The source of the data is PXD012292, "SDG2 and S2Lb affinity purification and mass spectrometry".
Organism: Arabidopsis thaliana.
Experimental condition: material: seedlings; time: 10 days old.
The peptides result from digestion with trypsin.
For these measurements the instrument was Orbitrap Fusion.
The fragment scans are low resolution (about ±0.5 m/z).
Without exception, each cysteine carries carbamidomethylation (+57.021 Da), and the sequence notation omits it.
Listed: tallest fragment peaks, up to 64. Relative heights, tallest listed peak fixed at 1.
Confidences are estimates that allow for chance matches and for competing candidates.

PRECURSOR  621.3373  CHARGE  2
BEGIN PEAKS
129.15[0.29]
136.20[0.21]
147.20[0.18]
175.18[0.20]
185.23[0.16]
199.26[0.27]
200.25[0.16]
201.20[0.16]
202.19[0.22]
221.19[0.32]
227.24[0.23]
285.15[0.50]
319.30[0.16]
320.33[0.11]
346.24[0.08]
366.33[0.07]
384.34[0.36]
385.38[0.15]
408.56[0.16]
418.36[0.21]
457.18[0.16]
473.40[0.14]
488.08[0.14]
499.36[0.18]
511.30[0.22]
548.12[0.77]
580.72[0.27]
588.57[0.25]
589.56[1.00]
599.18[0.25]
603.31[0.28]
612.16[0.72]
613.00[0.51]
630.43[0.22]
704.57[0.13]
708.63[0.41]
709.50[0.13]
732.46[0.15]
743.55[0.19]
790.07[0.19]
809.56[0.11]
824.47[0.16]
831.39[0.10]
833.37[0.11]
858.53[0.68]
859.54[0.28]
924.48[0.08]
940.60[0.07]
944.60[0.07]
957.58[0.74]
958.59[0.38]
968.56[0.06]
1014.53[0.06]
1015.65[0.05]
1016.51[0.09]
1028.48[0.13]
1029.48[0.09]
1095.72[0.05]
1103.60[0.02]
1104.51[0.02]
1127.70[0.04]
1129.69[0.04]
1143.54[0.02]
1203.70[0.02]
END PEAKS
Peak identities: 175.18 is y1, 319.30 is y3, 418.36 is y4, 630.43 is y6, 743.55 is y7, 858.53 is y8, 957.58 is y9, 548.12 is y10^2+, 285.15 is b2, 384.34 is b3, 824.47 is b7, 940.60 is y9-NH3, 366.33 is b3-H2O, 499.36 is y5-H2O or b4, 612.16 is parent-H2O^2+, 859.54 is y8 13C, 958.59 is y9 13C
First choice: M[Oxidation]HVDLLVVGSR (confidence 0.99)
PTMs: oxidation on M1
Calculated mass: 1240.6598 Da
Explained intensity: 42%
Backbone bonds with an ion: 8 of 10
Residues whose order the peaks leave open: L6-V7, G9-S10